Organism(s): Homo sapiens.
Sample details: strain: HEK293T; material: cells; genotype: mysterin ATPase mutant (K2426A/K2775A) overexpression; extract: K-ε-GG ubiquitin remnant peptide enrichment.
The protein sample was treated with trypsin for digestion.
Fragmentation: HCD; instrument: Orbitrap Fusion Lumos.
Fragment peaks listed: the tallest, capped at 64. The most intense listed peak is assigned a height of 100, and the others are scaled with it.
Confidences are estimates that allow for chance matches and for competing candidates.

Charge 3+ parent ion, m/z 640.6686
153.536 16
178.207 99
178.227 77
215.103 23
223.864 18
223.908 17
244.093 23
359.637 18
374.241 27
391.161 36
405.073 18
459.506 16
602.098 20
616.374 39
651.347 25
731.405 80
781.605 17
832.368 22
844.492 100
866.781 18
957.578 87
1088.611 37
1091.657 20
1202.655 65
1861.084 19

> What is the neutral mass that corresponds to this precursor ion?
First m/z − 1.00728, then × 3: 1918.984 Da.

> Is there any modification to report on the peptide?
Yes, the peptide is modified: a diglycine remnant of ubiquitin on K12.

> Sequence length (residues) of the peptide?
16 residues long.

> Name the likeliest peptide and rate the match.
1. VDNEFLNMLLDK(gg)GAVK [0.99]

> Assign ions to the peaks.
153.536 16 unknown
178.207 99 unknown
178.227 77 unknown
215.103 23 b2
223.864 18 unknown
223.908 17 unknown
244.093 23 NE internal
359.637 18 unknown
374.241 27 y4
391.161 36 NEF internal
405.073 18 unknown
459.506 16 unknown
602.098 20 unknown
616.374 39 y5
651.347 25 unknown
731.405 80 y6
781.605 17 unknown
832.368 22 b7
844.492 100 y7
866.781 18 unknown
957.578 87 y8
1088.611 37 y9
1091.657 20 unknown
1202.655 65 y10
1861.084 19 unknown